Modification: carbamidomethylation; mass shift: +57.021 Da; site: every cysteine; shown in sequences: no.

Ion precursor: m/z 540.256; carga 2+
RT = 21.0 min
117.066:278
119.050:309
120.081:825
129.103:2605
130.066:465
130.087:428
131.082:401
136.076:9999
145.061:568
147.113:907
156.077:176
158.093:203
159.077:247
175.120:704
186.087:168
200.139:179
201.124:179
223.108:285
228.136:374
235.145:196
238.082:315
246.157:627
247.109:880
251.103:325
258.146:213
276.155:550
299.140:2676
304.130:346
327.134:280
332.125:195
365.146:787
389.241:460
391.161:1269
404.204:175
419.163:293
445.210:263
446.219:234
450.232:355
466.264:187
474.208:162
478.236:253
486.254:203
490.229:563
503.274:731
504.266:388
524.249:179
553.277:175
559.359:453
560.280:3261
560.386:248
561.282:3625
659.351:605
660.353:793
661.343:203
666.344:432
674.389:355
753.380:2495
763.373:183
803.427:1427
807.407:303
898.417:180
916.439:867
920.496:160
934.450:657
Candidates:
1. YYSYNIEK: 99%
Molecular formula: C51H70N10O16 | Calculated monoisotopic mass: 1078.4971 Da | Bonds covered: 7 of 7 | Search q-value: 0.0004 | Order not fixed by the main ion series: none
Ions assigned: 129.10 (y1-H2O); 130.09 (y1-NH3); 136.08 (Y immonium); 147.11 (y1); 200.14 (int(NI-CO)); 223.11 (int(YS-CO)); 228.14 (int(NI)); 251.10 (int(YS)); 258.15 (y2-H2O); 276.16 (y2); 299.14 (a2); 327.13 (b2); 365.15 (int(SYN)); 389.24 (y3); 486.25 (y4-NH3); 503.27 (y4); 666.34 (y5); 753.38 (y6); 898.42 (y7-H2O); 916.44 (y7)

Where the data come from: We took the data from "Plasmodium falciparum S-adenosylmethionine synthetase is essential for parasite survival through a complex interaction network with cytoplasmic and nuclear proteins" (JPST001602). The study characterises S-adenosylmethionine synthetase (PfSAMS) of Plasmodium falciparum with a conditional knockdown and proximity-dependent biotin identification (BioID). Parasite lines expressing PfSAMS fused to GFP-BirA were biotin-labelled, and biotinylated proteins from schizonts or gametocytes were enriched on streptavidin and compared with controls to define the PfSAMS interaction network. Sample conditions: organism: Plasmodium falciparum; strain: NF54; extract: streptavidin pull-down of biotinylated proteins; method: nanoLC-MS/MS Orbitrap Exploris 480 DDA positive mode. Peptides were generated by digestion with trypsin. Precursors were fragmented using HCD.